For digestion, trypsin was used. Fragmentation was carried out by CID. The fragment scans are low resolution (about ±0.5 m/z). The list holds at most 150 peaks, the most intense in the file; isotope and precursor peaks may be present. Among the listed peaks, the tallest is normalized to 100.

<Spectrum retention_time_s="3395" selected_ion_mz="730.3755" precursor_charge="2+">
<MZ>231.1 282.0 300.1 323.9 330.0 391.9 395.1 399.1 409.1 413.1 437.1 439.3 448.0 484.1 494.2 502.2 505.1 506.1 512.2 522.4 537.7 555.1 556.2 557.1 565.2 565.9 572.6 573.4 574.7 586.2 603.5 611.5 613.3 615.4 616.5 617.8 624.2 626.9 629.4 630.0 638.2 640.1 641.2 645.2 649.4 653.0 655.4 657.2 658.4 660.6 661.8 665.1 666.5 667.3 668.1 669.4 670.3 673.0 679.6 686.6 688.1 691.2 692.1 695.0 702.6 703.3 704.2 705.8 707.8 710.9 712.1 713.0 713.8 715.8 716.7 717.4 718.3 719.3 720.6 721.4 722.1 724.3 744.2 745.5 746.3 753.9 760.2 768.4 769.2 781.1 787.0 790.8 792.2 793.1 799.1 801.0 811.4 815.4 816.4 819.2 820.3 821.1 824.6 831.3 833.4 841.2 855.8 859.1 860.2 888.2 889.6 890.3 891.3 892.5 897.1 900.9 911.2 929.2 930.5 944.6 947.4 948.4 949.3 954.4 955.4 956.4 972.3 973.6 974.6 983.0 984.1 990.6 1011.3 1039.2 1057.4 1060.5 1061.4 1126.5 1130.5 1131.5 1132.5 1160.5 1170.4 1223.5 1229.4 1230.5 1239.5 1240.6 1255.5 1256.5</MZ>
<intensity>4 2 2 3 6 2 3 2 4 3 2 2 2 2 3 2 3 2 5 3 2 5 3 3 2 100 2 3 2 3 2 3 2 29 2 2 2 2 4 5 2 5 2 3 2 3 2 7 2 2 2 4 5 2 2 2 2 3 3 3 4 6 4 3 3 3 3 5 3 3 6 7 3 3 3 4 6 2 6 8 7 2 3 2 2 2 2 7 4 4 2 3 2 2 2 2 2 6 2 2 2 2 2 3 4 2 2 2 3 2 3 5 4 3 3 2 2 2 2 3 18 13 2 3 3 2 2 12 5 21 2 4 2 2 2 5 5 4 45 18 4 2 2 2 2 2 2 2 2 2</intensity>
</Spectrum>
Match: VTVVLGAQ(+0.98)WGDEGK
How sure: very low
Close rivals: VTVVLGAQWGDEGK isolated at M+1 (very low); MVVPSMANQVIDR (very low)
Fragment annotation (top candidate): 691.2 -> y6 | 512.2 -> b5 | 955.4 -> b9 | 505.1 -> y5 | 494.2 -> b5-H2O | 448.0 -> y4 | 282.0 -> b3-H2O | 820.3 -> y7 | 956.4 -> b9 13C